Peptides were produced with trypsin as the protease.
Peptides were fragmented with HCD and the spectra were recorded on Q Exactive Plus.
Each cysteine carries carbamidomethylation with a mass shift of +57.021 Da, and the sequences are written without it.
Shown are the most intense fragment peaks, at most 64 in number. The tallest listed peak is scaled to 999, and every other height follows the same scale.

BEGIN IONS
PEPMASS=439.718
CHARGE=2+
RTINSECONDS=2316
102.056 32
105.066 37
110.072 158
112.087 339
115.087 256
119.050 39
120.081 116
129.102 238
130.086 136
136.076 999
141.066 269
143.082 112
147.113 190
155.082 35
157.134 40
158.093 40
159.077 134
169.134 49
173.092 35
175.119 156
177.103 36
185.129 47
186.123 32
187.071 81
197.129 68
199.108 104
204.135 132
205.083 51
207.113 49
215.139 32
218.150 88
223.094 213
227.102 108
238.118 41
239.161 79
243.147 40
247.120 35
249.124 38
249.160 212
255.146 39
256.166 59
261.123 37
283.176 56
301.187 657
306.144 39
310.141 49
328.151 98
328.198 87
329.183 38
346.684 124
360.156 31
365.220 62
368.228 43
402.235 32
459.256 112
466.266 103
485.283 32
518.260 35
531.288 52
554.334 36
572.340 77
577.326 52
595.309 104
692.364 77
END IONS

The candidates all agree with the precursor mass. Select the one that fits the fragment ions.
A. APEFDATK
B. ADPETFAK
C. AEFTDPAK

Option B: ADPETFAK. For the b and y ions, the match counts are 1 for A, 8 for B and 3 for C.

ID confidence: firm
Identified fragments:
- 129.102: y1-H2O+
- 147.113: y1+
- 130.086: y1-NH3+
- 159.077: a2+
- 346.684: y6++
- 120.081: imm(F)
- 595.309: y5+
- 466.266: y4+
- 218.150: y2+
- 187.071: b2+
- 692.364: y6+
- 365.220: y3+
- 102.056: imm(E)